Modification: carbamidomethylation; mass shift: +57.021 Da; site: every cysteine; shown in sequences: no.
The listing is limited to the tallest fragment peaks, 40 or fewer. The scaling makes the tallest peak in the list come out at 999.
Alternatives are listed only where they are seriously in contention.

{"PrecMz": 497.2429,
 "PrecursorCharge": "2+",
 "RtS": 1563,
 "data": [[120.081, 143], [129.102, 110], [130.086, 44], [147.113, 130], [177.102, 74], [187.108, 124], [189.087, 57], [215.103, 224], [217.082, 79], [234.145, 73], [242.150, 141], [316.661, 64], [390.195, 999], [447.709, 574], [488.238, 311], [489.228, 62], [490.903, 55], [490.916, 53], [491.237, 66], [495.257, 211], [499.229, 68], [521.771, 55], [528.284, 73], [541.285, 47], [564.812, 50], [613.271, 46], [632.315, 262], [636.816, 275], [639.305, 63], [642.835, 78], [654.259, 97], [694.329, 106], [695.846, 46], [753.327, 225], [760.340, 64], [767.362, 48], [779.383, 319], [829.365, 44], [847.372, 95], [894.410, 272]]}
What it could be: {"VDFHNFSK": "99%"}
Modified residues: none | Elemental formula: C46H64N12O13 | Calculated monoisotopic mass: 992.4716 Da | Mass error: -0.3 ppm | Intensity explained: 70% | Neutral mass: 992.471 Da | Order not shown by the fragments: none
Peaks accounted for:
  120.081 immonium F
  129.102 y1-H2O
  130.086 y1-NH3
  147.113 y1
  187.108 a2
  215.103 b2
  234.145 y2
  316.661 y5++
  390.195 y6++
  447.709 y7++
  488.238 precursor-H2O++
  495.257 y4
  499.229 b4
  613.271 b5
  632.315 y5
  760.340 b6
  779.383 y6
  829.365 b7-H2O
  847.372 b7
  894.410 y7

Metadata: Recorded for this sample: run type: standard. Fragmentation used: HCD. Sample: chemically synthesised peptides.